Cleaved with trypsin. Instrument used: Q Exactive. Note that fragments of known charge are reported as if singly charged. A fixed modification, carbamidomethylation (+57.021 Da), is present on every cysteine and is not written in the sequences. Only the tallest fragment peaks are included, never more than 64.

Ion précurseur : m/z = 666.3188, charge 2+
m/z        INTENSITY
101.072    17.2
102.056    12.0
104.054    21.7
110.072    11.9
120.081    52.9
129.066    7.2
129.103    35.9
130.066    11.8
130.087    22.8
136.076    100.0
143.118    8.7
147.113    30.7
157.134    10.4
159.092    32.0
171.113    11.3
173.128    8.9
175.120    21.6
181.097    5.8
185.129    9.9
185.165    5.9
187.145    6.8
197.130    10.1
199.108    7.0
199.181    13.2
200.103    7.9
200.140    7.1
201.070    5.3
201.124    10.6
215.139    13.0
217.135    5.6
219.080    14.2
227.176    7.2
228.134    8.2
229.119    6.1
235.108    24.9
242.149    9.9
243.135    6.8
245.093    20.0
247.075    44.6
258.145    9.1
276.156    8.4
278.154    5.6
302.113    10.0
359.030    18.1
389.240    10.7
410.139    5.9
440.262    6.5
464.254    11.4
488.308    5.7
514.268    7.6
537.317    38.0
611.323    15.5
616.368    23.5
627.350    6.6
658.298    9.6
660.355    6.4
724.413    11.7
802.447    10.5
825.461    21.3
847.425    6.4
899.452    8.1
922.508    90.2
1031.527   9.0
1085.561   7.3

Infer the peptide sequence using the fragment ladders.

For the precursor at m/z 666.3188 in charge state 2+, the neutral mass is 1330.623 Da.

For the y series, read from the C-terminus and start from water plus a proton (19.018):
y1 147.113: +128.095 = K
y2 278.154: +131.041 = M
y4 464.254: +186.100 = possibly S + V
y5 611.323: +147.069 = F
y6 724.413: +113.090 = L/I
y7 825.461: +101.048 = T
y8 922.508: +97.047 = P
Last y -> MH+ (whole peptide): 409.12 = unidentified residues

In the b series, reading runs from the N-terminus and begins at a proton (1.007):
b2 247.075: +246.068 = possibly D + M
b3 410.139: +163.064 = Y

Combined: [246.068 Da]YPTLF[186.100 Da]MK. These steps give only the mass of each gap. Leu and Ile weigh the same, so both are written L.

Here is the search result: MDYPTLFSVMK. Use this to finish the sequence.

Gap 246.068 -> MD (246.067)
Gap 186.100 -> SV (186.100)
Whole peptide: calculated 1330.630 Da, measured 1330.623.

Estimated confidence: high, 90%
Annotated peaks: 147.113 y1; 278.154 y2; 464.254 y4; 611.323 y5; 724.413 y6; 825.461 y7; 922.508 y8; 247.075 b2; 410.139 b3; 129.103 y1-H2O; 130.087 y1-NH3; 219.080 a2; 171.113 internal PT-CO; 181.097 internal PT-H2O; 187.145 internal TL-CO; 197.130 internal TL-H2O; 199.108 internal PT; 215.139 internal TL; 235.108 internal FS; 104.054 imm(M); 120.081 imm(F); 136.076 imm(Y)